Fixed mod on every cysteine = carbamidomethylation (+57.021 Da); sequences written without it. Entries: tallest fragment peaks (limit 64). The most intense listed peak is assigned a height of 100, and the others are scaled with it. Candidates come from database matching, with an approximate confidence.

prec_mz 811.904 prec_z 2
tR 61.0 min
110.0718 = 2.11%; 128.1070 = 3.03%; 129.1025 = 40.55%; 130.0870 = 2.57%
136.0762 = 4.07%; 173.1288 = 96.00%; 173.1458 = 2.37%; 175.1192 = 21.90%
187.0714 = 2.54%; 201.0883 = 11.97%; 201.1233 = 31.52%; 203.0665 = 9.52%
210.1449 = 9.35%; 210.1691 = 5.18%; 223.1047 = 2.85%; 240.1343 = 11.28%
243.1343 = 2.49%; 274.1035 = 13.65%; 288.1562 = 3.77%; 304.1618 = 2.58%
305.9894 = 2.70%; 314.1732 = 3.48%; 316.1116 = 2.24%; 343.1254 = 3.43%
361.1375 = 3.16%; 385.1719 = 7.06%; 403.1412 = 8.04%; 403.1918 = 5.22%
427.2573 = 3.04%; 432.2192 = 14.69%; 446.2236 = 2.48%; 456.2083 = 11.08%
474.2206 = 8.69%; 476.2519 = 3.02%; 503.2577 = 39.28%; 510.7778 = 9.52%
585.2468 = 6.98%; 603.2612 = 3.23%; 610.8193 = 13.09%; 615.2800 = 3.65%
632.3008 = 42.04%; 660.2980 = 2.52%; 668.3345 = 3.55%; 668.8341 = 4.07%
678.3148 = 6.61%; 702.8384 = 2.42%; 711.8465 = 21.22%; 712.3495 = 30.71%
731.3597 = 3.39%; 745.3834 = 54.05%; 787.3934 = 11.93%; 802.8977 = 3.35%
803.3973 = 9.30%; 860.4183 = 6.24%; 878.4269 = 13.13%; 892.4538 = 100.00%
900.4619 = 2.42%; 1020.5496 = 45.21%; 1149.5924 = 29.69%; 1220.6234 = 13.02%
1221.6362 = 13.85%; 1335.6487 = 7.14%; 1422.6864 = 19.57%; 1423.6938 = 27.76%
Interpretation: SISDAEKFIEAGAER
Chance of being right: 99%
Not ruled out: -
Chemical formula: C69H111N19O26
Backbone bonds with an ion: 12 of 14
Source protein: Deoxyribose-phosphate aldolase (deoC, Q18C22)
Residues: 187-201
Organism: Clostridioides difficile
Neutral mass: 1621.793 Da
Interpreted peaks: 175.12 y1, 304.16 y2, 432.22 y4, 503.26 y5, 632.30 y6, 745.38 y7, 892.45 y8, 1020.55 y9, 510.78 y9++, 1149.59 y10, 1220.62 y11, 610.82 y11++, 1335.65 y12, 668.33 y12++, 1422.69 y13, 711.85 y13++, 201.12 b2, 288.16 b3, 474.22 b5, 603.26 b6, 731.36 b7, 878.43 b8, 615.28 y6-NH3, 702.84 y13-H2O++, 385.17 b4-H2O, 456.21 b5-H2O, 585.25 b6-H2O, 860.42 b8-H2O, 173.13 a2, 446.22 a5, 802.90 p-H2O++, 803.40 p-NH3++, 187.07 int. DA, 201.09 int. AE, 203.07 int. SD, 243.13 int. IE, 274.10 int. SDA, 314.17 int. IEA, 316.11 int. DAE, 476.25 int. AEKF, 668.83 y12++ iso1, 712.35 y13++ iso1, 1221.64 y11 iso1, 1423.69 y13 iso1

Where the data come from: The sample derives from Clostridioides difficile 630. Conditions of this sample: strain: 630; material: spores; extract: total spore proteins, urea 8 M. The enzyme used for digestion was trypsin. MS instrument: Q Exactive HF | fragmentation: HCD.